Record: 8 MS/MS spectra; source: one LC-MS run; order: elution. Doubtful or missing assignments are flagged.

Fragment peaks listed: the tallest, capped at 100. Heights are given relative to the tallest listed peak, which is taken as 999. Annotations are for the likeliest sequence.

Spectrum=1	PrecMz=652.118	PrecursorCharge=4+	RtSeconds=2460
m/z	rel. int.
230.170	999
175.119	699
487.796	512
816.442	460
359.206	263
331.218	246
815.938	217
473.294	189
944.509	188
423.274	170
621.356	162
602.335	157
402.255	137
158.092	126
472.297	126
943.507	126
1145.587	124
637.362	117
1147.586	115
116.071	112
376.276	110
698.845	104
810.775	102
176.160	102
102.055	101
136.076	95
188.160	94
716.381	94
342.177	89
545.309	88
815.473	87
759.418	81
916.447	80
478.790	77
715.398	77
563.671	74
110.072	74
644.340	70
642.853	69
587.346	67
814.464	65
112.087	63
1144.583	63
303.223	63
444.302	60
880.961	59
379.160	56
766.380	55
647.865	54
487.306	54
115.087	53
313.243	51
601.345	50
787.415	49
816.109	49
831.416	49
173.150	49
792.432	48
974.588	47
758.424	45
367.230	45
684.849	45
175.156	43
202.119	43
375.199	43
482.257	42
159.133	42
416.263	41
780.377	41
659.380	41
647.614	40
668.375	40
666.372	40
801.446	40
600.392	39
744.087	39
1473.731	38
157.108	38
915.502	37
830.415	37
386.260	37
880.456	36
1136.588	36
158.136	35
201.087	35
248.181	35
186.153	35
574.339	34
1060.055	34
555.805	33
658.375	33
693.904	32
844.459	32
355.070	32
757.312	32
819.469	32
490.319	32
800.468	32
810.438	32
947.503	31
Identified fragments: {"Imm-E": 102.06, "Imm-R-NH3": 112.09, "y1-H2O": 157.11, "y1-NH3": 158.09, "y1": 175.12, "cleaved tag": 230.17, "a1": 303.22, "b1": 331.22, "y3": 375.20, "b2": 402.26, "y5 2+": 423.27, "b3": 473.29, "y6-H2O 2+": 478.79, "y6 2+": 487.80, "y7 2+": 545.31, "y10 3+": 563.67, "a4": 574.34, "internal EK(+229.16)I": 600.39, "b4": 602.34, "b8 2+": 637.36, "p-NH3 4+": 647.61, "p-NH3 4+ isotope": 647.87, "y9 2+": 666.37, "y13 3+": 668.38, "b9 2+": 693.90, "b5": 716.38, "b14 3+": 744.09, "b10 2+": 758.42, "a6": 759.42, "b6": 787.42, "b11 2+": 815.94, "b11 2+ isotope": 816.44, "b12 2+": 880.46, "b12 2+ isotope": 880.96, "y6": 974.59}
Top hit: (+229.16)-TAAENAEK(+229.16)IEDELK(+229.16)AER isolated at M+1 (near certain, 99%)
Modified residues: a TMT 6/10/11-plex tag on the N-terminus, a TMT 6/10/11-plex tag on K8 and a TMT 6/10/11-plex tag on K14
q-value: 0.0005

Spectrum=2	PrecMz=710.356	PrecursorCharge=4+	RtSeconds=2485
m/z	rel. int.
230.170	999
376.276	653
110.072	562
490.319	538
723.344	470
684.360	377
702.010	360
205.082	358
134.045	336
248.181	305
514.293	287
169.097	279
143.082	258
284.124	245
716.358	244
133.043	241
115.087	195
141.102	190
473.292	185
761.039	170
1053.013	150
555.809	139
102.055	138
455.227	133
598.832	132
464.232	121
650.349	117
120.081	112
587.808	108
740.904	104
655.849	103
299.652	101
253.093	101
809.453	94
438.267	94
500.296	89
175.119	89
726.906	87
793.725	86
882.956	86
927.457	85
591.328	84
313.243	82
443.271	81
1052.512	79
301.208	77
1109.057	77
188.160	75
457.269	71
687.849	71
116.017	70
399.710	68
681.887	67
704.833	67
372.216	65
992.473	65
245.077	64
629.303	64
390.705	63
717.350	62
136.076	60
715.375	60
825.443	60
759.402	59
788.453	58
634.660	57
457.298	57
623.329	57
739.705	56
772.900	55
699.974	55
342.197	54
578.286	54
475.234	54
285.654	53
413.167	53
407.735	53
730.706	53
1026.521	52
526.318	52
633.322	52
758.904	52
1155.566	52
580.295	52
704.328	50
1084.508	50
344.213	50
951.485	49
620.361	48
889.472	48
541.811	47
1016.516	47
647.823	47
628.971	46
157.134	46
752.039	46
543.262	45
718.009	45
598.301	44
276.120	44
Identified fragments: nothing assigned
Top hit: no reliable match

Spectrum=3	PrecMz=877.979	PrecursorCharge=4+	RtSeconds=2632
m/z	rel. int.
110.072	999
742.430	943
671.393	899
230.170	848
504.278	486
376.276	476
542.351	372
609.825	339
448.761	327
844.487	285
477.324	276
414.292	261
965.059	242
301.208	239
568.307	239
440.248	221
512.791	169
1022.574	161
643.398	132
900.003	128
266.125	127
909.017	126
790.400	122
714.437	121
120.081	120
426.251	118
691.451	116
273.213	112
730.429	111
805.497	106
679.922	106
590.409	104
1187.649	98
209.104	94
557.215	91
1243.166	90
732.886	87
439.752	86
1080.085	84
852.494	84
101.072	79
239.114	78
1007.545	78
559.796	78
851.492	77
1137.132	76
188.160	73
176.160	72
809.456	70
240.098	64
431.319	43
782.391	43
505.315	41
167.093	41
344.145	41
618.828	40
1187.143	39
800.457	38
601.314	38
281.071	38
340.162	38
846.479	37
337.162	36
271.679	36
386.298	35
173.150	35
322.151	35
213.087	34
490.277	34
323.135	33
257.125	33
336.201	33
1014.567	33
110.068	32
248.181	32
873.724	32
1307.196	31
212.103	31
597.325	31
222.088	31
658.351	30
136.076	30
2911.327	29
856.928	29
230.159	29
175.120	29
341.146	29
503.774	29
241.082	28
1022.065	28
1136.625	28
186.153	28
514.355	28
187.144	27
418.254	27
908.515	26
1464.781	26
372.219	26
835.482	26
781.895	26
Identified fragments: {"Imm-Q": 101.07, "Imm-H": 110.07, "internal AH": 209.10, "y2-H2O 2+": 230.16, "cleaved tag": 230.17, "internal QQ": 257.13, "internal HQ": 266.13, "a1": 273.21, "b1": 301.21, "internal AHQ": 337.16, "internal LDD": 344.15, "y1": 376.28, "a2": 386.30, "b2": 414.29, "b6 2+": 440.25, "y2": 477.32, "b7 2+": 504.28, "a3": 514.36, "b3": 542.35, "b8-NH3 2+": 559.80, "b8 2+": 568.31, "y3": 590.41, "b9-H2O 2+": 609.83, "b9 2+": 618.83, "a4": 643.40, "b4": 671.39, "y8-H2O 2+": 679.92, "y4": 691.45, "a5": 714.44, "b11 2+": 732.89, "b5": 742.43, "b12 2+": 790.40, "y5": 805.50, "y10-NH3 2+": 809.46, "y11-H2O 2+": 844.49, "p-NH3 4+": 873.72, "y12-H2O 2+": 900.00, "b7": 1007.55, "y17 2+": 1187.65, "y18-NH3 2+": 1243.17, "y19-NH3 2+": 1307.20}
Top hit: (+229.16)-ALQEAHQQTLDDLQ(-17.03)AEEDK(+229.16)VNTLTK(+229.16) (long shot, 35%); (+229.16)-ALQEAHQQTLDDLQAEEDK(+229.16)VN(-17.03)TLTK(+229.16) (long shot, 10%)
Too few site-determining ions to place the modification firmly.

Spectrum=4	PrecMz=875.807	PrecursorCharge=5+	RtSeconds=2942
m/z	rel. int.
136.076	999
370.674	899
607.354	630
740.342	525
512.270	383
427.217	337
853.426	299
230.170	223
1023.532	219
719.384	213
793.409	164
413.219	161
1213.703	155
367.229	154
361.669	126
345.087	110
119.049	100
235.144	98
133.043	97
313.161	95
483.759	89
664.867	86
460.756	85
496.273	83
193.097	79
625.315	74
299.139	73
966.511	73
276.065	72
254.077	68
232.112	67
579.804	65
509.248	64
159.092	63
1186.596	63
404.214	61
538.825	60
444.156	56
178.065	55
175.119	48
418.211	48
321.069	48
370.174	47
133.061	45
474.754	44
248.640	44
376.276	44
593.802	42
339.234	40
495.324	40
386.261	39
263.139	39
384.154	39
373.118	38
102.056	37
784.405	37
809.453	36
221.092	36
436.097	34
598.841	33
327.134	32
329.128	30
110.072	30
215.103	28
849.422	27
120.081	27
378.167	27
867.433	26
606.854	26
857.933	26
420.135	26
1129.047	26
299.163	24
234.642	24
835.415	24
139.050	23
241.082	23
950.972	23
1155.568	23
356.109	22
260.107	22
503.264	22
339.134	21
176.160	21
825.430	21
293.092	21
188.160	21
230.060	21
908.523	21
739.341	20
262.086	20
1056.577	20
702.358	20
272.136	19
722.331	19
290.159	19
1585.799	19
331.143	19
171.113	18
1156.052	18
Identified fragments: {"Imm-E": 102.06, "Imm-H": 110.07, "Imm-C(cam)": 133.04, "Imm-Y": 136.08, "Imm-W": 159.09, "internal LG": 171.11, "y1": 175.12, "internal GY-CO": 193.10, "internal VD": 215.10, "internal GY": 221.09, "cleaved tag": 230.17, "internal C(+57.02)V-CO": 232.11, "internal YV-CO": 235.14, "b2 2+": 248.64, "internal C(+57.02)V": 260.11, "internal NM(+15.99)": 262.09, "internal YV": 263.14, "y2-NH3": 272.14, "internal DC(+57.02)": 276.07, "internal YY-CO": 299.14, "b3 2+": 313.16, "internal C(+57.02)C(+57.02)": 321.07, "internal YY": 327.13, "internal C(+57.02)VA": 331.14, "a1": 339.23, "b4-H2O 2+": 361.67, "b1": 367.23, "b4 2+": 370.67, "internal PC(+57.02)N(+0.98)": 373.12, "internal YVD": 378.17, "internal GYY": 384.15, "b5-H2O 2+": 418.21, "internal C(+57.02)C(+57.02)V": 420.14, "b5 2+": 427.22, "internal DC(+57.02)C(+57.02)": 436.10, "b6-H2O 2+": 474.75, "b6 2+": 483.76, "internal HK(+229.16)": 495.32, "b2": 496.27, "b7-H2O 2+": 503.26, "y4": 509.25, "b7 2+": 512.27, "y7 2+": 538.83, "b8 2+": 593.80, "y8-NH3 2+": 598.84, "y8 2+": 607.35, "b3": 625.32, "y9 2+": 664.87, "y6-NH3": 702.36, "y6": 719.38, "b4-H2O": 722.33, "b4": 740.34, "y11 2+": 793.41, "a5": 825.43, "b5-H2O": 835.42, "y12-NH3 2+": 849.42, "b5": 853.43, "y12 2+": 857.93, "internal PC(+57.02)N(+0.98)HK(+229.16)": 867.43, "y13 2+": 950.97, "b6": 966.51, "b7": 1023.53, "b8": 1186.60, "y8": 1213.70, "y11": 1585.80}
Top hit: (+229.16)-HEEDLLGYYVDC(+57.02)C(+57.02)VAGTNM(+15.99)WEPC(+57.02)N(+0.98)HK(+229.16)PIGYNR isolated at M+2 (very likely, 90%)
Modified residues: a TMT 6/10/11-plex tag on the N-terminus, carbamidomethylation on C12, carbamidomethylation on C13, oxidation on M19, carbamidomethylation on C23, deamidation on N24 and a TMT 6/10/11-plex tag on K26

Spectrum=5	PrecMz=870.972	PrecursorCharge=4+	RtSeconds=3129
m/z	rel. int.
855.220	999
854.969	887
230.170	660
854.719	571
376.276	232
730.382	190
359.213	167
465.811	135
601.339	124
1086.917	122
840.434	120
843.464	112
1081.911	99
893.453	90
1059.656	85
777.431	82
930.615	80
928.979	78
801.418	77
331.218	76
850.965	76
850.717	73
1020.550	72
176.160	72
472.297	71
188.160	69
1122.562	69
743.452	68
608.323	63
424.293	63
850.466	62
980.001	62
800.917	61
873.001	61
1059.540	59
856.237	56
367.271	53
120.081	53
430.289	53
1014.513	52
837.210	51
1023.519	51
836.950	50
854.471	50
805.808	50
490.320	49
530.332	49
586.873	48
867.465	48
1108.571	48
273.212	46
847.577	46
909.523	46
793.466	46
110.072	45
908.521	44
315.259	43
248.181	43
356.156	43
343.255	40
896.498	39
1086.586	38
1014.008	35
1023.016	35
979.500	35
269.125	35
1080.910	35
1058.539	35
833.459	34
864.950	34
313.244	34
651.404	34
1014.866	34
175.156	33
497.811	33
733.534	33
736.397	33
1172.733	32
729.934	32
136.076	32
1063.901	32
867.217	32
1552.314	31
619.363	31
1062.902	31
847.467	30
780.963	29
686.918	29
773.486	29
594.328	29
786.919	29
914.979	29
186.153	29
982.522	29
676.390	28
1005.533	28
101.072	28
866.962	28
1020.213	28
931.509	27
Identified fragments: {"Imm-Q": 101.07, "cleaved tag": 230.17, "a1": 331.22, "b1": 359.21, "y2 2+": 367.27, "y1": 376.28, "y3 2+": 424.29, "b2": 472.30, "b3": 601.34, "b8 2+": 608.32, "b4": 730.38, "y2": 733.53, "b5": 843.46, "y3": 847.58, "b7": 1059.54, "y24-H2O 2+": 1552.31}
Top hit: (+229.16)-ELEEISERLEEASGATSAQIEMNK(+229.16)K(+229.16) isolated at M+1 (very likely, 90%)
Modified residues: a TMT 6/10/11-plex tag on the N-terminus, a TMT 6/10/11-plex tag on K24 and a TMT 6/10/11-plex tag on K25
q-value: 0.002

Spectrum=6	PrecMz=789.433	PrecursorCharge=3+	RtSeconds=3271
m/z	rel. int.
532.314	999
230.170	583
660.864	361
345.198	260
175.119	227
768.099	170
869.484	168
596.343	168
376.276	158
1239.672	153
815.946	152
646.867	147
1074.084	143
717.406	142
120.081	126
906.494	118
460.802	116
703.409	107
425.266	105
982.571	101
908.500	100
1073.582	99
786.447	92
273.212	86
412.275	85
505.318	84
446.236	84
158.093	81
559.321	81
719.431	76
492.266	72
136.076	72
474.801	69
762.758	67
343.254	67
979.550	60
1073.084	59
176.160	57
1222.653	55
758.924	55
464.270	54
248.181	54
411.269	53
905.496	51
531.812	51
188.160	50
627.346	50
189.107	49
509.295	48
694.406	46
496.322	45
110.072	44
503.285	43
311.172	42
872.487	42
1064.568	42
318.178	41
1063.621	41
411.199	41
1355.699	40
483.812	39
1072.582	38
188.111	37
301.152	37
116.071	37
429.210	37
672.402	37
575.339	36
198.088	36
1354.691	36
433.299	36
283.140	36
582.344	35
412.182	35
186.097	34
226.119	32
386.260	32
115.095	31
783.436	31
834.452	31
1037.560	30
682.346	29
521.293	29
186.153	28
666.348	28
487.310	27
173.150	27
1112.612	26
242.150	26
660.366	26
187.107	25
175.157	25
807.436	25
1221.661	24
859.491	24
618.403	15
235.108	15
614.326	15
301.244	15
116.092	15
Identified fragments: {"Imm-F": 120.08, "y1-NH3": 158.09, "y1": 175.12, "cleaved tag": 230.17, "y2-NH3": 301.15, "y2": 318.18, "b1": 345.20, "b3 2+": 425.27, "y3-NH3": 429.21, "y3": 446.24, "a2": 464.27, "b4 2+": 474.80, "b2": 492.27, "b5 2+": 532.31, "y4": 559.32, "b6 2+": 596.34, "b7 2+": 660.86, "y5": 672.40, "b8 2+": 717.41, "internal FK(+229.16)VD": 719.43, "p-CH4SO 3+": 768.10, "p-H2O 3+": 783.44, "y6": 786.45, "y7-CH4SO": 869.48, "y8-CH4SO": 982.57, "b5": 1063.62, "y10-CH4SO": 1239.67, "y11-CH4SO": 1354.69, "y11-CH4SO isotope": 1355.70}
Top hit: (+229.16)-DFK(+229.16)VDQEIM(+15.99)NIIQE(+14.02)R (very likely, 90%)
Modified residues: a TMT 6/10/11-plex tag on the N-terminus, a TMT 6/10/11-plex tag on K3, oxidation on M9 and methylation on E14
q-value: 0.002

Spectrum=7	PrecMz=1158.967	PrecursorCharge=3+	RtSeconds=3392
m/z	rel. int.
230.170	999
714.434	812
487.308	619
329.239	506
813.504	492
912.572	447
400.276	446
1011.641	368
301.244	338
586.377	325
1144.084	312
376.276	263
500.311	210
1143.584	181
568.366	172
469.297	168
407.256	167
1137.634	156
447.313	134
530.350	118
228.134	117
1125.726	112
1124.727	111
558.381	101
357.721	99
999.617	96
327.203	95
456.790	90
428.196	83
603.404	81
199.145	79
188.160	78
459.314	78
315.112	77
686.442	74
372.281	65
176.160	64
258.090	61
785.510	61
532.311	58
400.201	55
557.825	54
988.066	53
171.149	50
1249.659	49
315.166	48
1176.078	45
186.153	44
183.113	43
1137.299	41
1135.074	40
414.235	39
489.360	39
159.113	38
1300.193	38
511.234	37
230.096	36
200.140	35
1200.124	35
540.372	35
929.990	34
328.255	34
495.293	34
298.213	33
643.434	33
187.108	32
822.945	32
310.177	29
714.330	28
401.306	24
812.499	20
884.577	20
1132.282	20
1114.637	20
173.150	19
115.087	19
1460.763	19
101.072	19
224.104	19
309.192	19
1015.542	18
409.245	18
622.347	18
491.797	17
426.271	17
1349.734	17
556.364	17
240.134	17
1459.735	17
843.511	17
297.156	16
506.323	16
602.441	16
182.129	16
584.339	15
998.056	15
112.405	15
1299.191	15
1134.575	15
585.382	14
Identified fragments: {"Imm-Q": 101.07, "internal SV-CO": 159.11, "internal VV-CO": 171.15, "internal SV": 187.11, "internal VV": 199.15, "internal VQ-CO": 200.14, "internal VQ": 228.13, "internal PC(+57.02)-CO": 230.10, "cleaved tag": 230.17, "internal PC(+57.02)": 258.09, "internal SVQ-H2O": 297.16, "internal VVV": 298.21, "a1": 301.24, "internal PC(+57.02)G": 315.11, "internal SVQ": 315.17, "internal VQV": 327.20, "b1": 329.24, "a2": 372.28, "y1": 376.28, "b2": 400.28, "internal SVQV": 414.24, "internal VQVV": 426.27, "internal IPC(+57.02)G": 428.20, "y2": 447.31, "a3": 459.31, "b3-H2O": 469.30, "b3": 487.31, "y7-CH4SO 2+": 500.31, "y3-CH4SO": 530.35, "y7 2+": 532.31, "a4": 558.38, "b4-H2O": 568.37, "b4": 586.38, "y4-CH4SO": 643.43, "a5": 686.44, "b5": 714.43, "a6": 785.51, "b6": 813.50, "y6-CH4SO": 843.51, "a7": 884.58, "b7": 912.57, "y7-CH4SO": 999.62, "b8": 1011.64, "y8-CH4SO": 1114.64, "b9": 1124.73, "b9 isotope": 1125.73, "p-CH4SO 3+": 1137.30, "p-CH4SO 3+ isotope": 1137.63}
Top hit: (+229.16)-VASVQVVVIPC(+57.02)GITNALSEEDREALM(+15.99)AK(+229.16) isolated at M+1 (likely, 80%); (+229.16)-VASVQVVVIPC(+57.02)GITN(+0.98)ALSEEDREALM(+15.99)AK(+229.16) (long shot, 10%)
Deamidation and a 13C precursor both add about 1 Da.

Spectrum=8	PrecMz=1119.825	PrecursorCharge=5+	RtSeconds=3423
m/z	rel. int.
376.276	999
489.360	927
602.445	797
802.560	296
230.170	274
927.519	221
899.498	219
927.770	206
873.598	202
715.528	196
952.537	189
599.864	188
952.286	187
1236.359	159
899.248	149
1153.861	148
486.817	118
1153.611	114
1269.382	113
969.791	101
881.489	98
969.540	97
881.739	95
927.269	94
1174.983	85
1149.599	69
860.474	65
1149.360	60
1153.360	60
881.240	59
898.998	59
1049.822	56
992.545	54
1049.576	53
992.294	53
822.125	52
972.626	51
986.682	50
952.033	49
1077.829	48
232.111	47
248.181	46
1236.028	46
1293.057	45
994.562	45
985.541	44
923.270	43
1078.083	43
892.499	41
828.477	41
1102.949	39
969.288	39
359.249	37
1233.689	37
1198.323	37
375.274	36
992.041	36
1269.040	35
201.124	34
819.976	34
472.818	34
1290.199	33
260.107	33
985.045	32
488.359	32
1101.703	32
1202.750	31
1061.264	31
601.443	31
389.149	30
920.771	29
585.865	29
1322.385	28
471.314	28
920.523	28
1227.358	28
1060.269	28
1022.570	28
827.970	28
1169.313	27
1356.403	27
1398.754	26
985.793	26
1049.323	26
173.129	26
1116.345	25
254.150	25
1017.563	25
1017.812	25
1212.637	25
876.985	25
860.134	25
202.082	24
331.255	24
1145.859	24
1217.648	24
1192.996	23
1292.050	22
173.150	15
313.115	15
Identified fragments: {"internal IS-CO": 173.13, "internal IS": 201.12, "internal NS": 202.08, "cleaved tag": 230.17, "internal VC(+57.02)-CO": 232.11, "internal VC(+57.02)": 260.11, "y1-NH3": 359.25, "y1": 376.28, "internal C(+57.02)VE": 389.15, "b3": 471.31, "b6 2+": 486.82, "y2": 489.36, "b8 2+": 599.86, "y3": 602.45, "y4": 715.53, "y5": 802.56, "b12 2+": 819.98, "y6": 873.60, "b6": 972.63, "b14-H2O 2+": 985.54, "y7": 986.68, "y8": 1101.70, "y9": 1202.75}
Top hit: (+229.16)-AGISGK(+229.16)PEPTIEWYK(+229.16)DDK(+229.16)ELQTNALVC(+57.02)VENSTDLASILIK(+229.16) isolated at M+3 (long shot, 35%); (+229.16)-AGISGK(+229.16)PEPTIEWYK(+229.16)DDK(+229.16)ELQTN(+0.98)ALVC(+57.02)VENSTDLASILIK(+229.16) isolated at M+2 (long shot, 25%); (+229.16)-AGISGK(+229.16)PEPTIEWYK(+229.16)DDK(+229.16)ELQTNALVC(+57.02)VEN(+0.98)STDLASILIK(+229.16) isolated at M+2 (long shot, 20%); (+229.16)-AGISGK(+229.16)PEPTIEWYK(+229.16)DDK(+229.16)ELQ(+0.98)TNALVC(+57.02)VENSTDLASILIK(+229.16) isolated at M+2 (long shot, 5%)
Deamidation and a 13C precursor both add about 1 Da.

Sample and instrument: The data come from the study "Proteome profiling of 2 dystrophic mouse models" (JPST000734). Species of origin: Mus musculus. Sample conditions: strain: C57BL/6 background; material: tibialis anterior muscle; health: mixed: healthy and Duchenne muscular dystrophy models; time: 80 weeks of age; multiplexed genotypes: wild type, mdx, mdx52 (3 mice each); fraction: IEF fraction 48. Cleaved with trypsin. Acquired on Q Exactive with HCD.